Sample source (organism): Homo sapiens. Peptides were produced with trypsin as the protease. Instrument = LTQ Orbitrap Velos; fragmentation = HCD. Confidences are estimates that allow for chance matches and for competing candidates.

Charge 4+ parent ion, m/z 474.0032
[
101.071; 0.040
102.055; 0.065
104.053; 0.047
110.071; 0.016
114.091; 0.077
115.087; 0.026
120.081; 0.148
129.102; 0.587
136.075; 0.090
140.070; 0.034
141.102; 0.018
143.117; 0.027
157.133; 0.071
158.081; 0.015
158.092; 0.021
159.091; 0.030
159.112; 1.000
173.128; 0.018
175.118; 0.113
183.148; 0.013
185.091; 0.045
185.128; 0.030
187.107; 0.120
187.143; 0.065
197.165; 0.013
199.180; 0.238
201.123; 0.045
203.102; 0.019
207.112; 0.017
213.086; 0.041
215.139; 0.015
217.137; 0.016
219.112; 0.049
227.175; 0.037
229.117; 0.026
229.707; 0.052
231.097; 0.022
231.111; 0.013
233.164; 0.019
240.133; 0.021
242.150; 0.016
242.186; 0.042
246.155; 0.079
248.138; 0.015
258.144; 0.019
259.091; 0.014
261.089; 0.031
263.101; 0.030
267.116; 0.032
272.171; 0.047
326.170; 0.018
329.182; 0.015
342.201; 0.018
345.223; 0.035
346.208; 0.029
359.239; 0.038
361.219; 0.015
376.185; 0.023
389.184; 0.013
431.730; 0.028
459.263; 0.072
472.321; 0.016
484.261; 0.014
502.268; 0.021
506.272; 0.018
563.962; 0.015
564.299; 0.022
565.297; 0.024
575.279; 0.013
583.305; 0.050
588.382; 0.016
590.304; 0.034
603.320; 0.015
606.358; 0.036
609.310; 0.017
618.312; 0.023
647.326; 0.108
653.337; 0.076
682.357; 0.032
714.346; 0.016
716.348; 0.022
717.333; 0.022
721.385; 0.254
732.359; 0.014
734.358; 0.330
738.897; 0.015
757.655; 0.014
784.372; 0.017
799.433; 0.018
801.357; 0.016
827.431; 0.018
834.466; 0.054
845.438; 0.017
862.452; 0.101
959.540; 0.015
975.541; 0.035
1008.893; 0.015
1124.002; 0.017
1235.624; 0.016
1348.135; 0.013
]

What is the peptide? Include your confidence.
SVETLKEMIKSGMNVAR - high, 99%

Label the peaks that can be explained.
  175.118 y1
  246.155 y2
  345.223 y3
  459.263 y4
  590.304 y5
  647.326 y6
  734.358 y7
  862.452 y8
  431.730 y8^2
  975.541 y9
  1235.624 y11
  618.312 y11^2
  682.357 y12^2
  738.897 y13^2
  187.107 b2
  158.092 y1-NH3
  716.348 y7-H2O
  717.333 y7-NH3
  609.310 y11-H2O^2
  159.112 a2
  187.143 internal TL-CO
  201.123 internal VE-CO
  203.102 internal ET-CO
  213.086 internal ET-H2O
  215.139 internal TL
  229.117 internal VE
  231.097 internal ET
  240.133 internal KE-H2O
  242.186 internal LK
  258.144 internal KE
  261.089 internal EM
  389.184 internal KEM
  502.268 internal LKEM
  102.055 E immonium
  104.053 M immonium